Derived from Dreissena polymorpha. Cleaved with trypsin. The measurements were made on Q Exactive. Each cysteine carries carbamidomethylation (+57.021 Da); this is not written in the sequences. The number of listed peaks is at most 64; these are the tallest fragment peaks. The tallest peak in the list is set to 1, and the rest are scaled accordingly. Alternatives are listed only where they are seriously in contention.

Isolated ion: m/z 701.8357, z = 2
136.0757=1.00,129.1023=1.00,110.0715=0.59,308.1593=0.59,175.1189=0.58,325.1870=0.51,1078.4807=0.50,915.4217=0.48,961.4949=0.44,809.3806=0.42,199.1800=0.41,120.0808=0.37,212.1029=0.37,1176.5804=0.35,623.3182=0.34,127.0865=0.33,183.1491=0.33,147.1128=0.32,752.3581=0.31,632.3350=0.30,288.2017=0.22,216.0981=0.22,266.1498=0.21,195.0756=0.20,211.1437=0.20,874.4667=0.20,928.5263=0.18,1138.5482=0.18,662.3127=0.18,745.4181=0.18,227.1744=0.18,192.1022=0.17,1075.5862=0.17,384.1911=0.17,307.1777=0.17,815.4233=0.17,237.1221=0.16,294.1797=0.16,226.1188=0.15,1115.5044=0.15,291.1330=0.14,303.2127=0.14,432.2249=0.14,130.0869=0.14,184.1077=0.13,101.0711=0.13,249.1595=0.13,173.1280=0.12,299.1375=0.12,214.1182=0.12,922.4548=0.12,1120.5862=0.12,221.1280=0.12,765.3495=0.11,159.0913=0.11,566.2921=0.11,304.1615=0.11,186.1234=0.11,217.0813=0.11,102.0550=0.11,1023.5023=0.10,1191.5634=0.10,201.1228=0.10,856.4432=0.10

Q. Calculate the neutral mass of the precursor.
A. Taking the proton mass 1.00728 off the m/z and then multiplying by 2 gives 1401.657 Da.

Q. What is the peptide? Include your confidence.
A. NPLYYEGGNTFK
Probability correct: 0.99

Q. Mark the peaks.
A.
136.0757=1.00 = Imm-Y,129.1023=1.00 = y1-H2O,110.0715=0.59 = unassigned,308.1593=0.59 = b3-NH3,175.1189=0.58 = unassigned,325.1870=0.51 = b3,1078.4807=0.50 = y9,915.4217=0.48 = y8,961.4949=0.44 = unassigned,809.3806=0.42 = unassigned,199.1800=0.41 = unassigned,120.0808=0.37 = Imm-F,212.1029=0.37 = b2,1176.5804=0.35 = unassigned,623.3182=0.34 = y6,127.0865=0.33 = unassigned,183.1491=0.33 = unassigned,147.1128=0.32 = y1,752.3581=0.31 = y7,632.3350=0.30 = unassigned,288.2017=0.22 = unassigned,216.0981=0.22 = unassigned,266.1498=0.21 = unassigned,195.0756=0.20 = b2-NH3,211.1437=0.20 = unassigned,874.4667=0.20 = unassigned,928.5263=0.18 = unassigned,1138.5482=0.18 = unassigned,662.3127=0.18 = unassigned,745.4181=0.18 = unassigned,227.1744=0.18 = unassigned,192.1022=0.17 = unassigned,1075.5862=0.17 = unassigned,384.1911=0.17 = unassigned,307.1777=0.17 = b3-H2O,815.4233=0.17 = unassigned,237.1221=0.16 = unassigned,294.1797=0.16 = y2,226.1188=0.15 = unassigned,1115.5044=0.15 = unassigned,291.1330=0.14 = unassigned,303.2127=0.14 = unassigned,432.2249=0.14 = unassigned,130.0869=0.14 = y1-NH3,184.1077=0.13 = a2,101.0711=0.13 = unassigned,249.1595=0.13 = unassigned,173.1280=0.12 = unassigned,299.1375=0.12 = unassigned,214.1182=0.12 = unassigned,922.4548=0.12 = unassigned,1120.5862=0.12 = unassigned,221.1280=0.12 = unassigned,765.3495=0.11 = unassigned,159.0913=0.11 = unassigned,566.2921=0.11 = y5,304.1615=0.11 = unassigned,186.1234=0.11 = unassigned,217.0813=0.11 = unassigned,102.0550=0.11 = Imm-E,1023.5023=0.10 = unassigned,1191.5634=0.10 = y10,201.1228=0.10 = unassigned,856.4432=0.10 = unassigned

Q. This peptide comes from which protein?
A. Protein phosphatase 1 regulatory subunit 7 (DPMN_119991, A0A9D4GMN7), residues 299 to 310.

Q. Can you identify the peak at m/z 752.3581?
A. m/z 752.3581 represents y7, namely the last 7 residues (EGGNTFK), charge 1+.

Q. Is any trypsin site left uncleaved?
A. No missed sites.

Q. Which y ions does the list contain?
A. y1, y2, y5, y6, y7, y8, y9 and y10.